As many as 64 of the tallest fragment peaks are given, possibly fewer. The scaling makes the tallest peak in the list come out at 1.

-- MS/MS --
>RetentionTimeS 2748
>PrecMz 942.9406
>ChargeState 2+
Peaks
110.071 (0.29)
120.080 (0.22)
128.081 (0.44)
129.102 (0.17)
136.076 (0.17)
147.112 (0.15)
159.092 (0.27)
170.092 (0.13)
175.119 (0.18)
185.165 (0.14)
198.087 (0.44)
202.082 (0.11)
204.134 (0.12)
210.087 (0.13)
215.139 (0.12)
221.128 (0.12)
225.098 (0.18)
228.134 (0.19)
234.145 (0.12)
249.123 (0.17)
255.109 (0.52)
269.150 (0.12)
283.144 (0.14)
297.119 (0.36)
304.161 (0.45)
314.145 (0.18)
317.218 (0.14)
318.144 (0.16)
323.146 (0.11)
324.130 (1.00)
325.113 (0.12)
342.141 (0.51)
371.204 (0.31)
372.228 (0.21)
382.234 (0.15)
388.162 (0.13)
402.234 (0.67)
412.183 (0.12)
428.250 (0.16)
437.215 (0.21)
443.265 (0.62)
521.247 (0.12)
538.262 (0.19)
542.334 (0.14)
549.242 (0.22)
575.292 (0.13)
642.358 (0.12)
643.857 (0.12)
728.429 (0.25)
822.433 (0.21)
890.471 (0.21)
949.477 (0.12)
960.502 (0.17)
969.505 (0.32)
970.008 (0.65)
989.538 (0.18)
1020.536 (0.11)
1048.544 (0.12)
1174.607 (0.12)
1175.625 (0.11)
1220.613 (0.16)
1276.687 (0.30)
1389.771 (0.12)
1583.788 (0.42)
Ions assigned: 120.080 [imm F] | 129.102 [y1-H2O] | 136.076 [imm Y] | 147.112 [y1] | 159.092 [imm W] | 202.082 [b2] | 204.134 [y2] | 317.218 [y3] | 388.162 [b3] | 428.250 [y4-NH3] | 728.429 [y7] | 1220.613 [y11]
Hits:
#1 NSWNYTDEFPSVQLGK, very likely, 90%
Formula: C85H121N21O28; Intensity explained: 14%; Bond coverage: 7 of 15; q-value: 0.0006

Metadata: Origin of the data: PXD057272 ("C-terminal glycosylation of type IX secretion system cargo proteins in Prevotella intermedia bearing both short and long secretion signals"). Sample species: Prevotella intermedia ATCC 25611 = DSM 20706. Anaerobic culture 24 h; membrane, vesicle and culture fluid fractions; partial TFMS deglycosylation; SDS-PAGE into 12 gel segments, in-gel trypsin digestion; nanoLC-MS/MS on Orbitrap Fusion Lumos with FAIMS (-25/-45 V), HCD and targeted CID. Sample details: strain: ATCC 25611; medium: brain-heart infusion and tryptic soy broth with hemin, vitamin K and cysteine; time: 24 h growth. Cleavage enzyme: trypsin. Data acquired on Orbitrap Fusion Lumos.